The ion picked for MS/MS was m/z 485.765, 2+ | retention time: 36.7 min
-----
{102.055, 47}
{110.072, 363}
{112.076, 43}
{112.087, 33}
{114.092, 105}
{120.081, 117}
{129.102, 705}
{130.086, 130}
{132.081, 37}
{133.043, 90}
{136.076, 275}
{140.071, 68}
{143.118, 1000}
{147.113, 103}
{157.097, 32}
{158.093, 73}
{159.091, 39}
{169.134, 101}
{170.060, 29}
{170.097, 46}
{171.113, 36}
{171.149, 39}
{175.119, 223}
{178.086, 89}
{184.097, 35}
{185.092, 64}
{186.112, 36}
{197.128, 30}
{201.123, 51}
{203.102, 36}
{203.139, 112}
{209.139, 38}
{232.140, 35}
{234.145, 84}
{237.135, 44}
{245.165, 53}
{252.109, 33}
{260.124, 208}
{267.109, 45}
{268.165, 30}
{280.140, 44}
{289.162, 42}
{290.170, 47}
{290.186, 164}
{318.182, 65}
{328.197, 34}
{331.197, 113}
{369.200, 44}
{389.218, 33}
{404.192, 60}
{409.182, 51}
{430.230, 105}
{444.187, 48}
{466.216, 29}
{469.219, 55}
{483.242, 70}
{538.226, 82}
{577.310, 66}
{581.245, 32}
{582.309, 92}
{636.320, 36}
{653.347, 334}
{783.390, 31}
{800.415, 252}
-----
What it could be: {"[+57.0215]-IFAVNHGR": "85%"}
Chemical formula: C43H67N15O11 | Monoisotopic mass: 969.5144 Da | Bonds covered: 7 of 7 | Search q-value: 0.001 | Protein: Fibronectin (FN1, Q28377) | Residues: 977-984 | Taxon: Equus caballus | Observed mass: 969.515 Da
Assignments:
* 110.072 = H immonium
* 112.087 = R-NH3 immonium
* 120.081 = F immonium
* 143.118 = a1
* 158.093 = y1-NH3
* 171.113 = b1
* 175.119 = y1
* 232.140 = y2
* 252.109 = NH internal
* 290.186 = a2
* 318.182 = b2
* 369.200 = y3
* 389.218 = b3
* 466.216 = y4-NH3
* 483.242 = y4
* 582.309 = y5
* 636.320 = y6-NH3
* 653.347 = y6
* 783.390 = y7-NH3
* 800.415 = y7

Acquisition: Sample: Equus caballus. The sample: material: synovial fluid; extract: ProteoMiner depleted. Peptides were generated by digestion with trypsin. Instrument of acquisition: Q Exactive.